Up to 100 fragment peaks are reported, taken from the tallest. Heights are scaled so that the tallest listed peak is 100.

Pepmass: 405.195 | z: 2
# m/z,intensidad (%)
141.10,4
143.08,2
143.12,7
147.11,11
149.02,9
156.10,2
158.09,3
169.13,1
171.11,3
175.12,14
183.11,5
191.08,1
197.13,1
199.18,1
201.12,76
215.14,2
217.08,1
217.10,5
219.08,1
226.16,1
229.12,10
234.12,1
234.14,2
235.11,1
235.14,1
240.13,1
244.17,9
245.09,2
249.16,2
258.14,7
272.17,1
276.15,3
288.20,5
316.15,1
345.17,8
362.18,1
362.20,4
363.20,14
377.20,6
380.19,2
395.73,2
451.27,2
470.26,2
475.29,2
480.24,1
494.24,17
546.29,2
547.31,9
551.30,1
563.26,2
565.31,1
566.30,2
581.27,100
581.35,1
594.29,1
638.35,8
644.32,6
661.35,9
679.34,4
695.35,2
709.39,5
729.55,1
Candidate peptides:
* DLSMSTR (confidence 0.80)
* another sequence or form (confidence 0.20)
Measured neutral mass: 808.375 Da
Fragment annotation: 158.09 y(1)-NH3, 175.12 y(1), 191.08 int(SM-CO), 201.12 a(2), 219.08 int(SM), 229.12 b(2), 316.15 b(3), 363.20 y(3), 494.24 y(4), 563.26 y(5)-H2O, 581.27 y(5)

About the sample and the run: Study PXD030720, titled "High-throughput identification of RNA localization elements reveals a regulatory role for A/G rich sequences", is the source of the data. The sample was taken from Mus musculus. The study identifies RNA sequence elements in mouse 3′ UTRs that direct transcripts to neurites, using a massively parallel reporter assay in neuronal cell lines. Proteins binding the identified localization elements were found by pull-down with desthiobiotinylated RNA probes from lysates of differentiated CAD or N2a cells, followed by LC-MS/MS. Sample conditions: material: RNA pull-down eluate from differentiated neuronal cell lysate; extract: desthiobiotinylated RNA affinity purification. Protease used: trypsin. For these measurements the instrument was Q Exactive HF. Fragment peaks have been charge-reduced to 1+ wherever their charge could be determined.